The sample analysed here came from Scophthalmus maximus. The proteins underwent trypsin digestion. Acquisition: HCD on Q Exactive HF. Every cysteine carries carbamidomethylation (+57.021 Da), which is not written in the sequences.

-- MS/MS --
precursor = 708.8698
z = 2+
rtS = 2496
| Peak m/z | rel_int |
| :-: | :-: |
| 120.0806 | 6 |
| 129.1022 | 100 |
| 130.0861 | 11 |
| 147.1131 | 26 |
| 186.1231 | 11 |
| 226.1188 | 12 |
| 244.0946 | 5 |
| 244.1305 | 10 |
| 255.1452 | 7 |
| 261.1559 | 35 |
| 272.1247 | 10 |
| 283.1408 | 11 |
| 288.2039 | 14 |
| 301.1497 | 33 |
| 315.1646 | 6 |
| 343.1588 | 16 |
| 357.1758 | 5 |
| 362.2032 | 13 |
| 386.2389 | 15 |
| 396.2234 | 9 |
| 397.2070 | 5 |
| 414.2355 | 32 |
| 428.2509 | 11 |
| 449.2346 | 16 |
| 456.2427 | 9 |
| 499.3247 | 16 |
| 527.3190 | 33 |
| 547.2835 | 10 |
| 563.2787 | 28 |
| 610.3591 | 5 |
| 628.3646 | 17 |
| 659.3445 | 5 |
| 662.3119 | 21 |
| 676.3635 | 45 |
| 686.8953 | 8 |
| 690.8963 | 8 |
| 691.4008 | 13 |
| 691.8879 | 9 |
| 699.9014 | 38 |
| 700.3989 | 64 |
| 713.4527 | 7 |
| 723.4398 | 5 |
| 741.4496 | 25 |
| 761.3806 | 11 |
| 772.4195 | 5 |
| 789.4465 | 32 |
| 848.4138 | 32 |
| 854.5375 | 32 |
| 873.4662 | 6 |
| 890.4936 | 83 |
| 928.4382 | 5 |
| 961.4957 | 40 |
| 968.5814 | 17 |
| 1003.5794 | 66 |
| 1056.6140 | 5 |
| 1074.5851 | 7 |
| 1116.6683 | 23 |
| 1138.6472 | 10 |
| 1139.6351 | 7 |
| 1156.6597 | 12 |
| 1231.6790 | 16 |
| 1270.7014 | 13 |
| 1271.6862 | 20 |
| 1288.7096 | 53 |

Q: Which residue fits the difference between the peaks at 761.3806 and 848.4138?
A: Difference 87.0332, in line with serine (S) (residue mass 87.0320).

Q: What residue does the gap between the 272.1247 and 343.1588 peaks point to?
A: A difference of 71.0341 is observed; it matches alanine (A), residue mass 71.0371.

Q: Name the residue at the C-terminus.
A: Arginine [R].

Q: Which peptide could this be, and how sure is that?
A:
  VGDAILSVN[Deamidated]GSDLR (prob. 99%)

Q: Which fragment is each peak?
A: 288.2039: y2; 547.2835: y5; 662.3119: y6; 761.3806: y7; 848.4138: y8; 961.4957: y9; 1074.5851: y10; 659.3445: y13^2+; 272.1247: b3; 343.1588: b4; 456.2427: b5; 129.1022: a2; 244.1305: a3; 315.1646: a4; 428.2509: a5; 244.0946: internal GDA; 357.1758: internal GDAI

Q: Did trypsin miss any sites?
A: No missed sites.

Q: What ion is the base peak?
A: The ion a2 accounts for m/z 129.1022: the first 2 residues (VG), charge 1+, minus CO.

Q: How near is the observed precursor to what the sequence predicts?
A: The computed m/z is 708.8701; the error is therefore -0.4 ppm.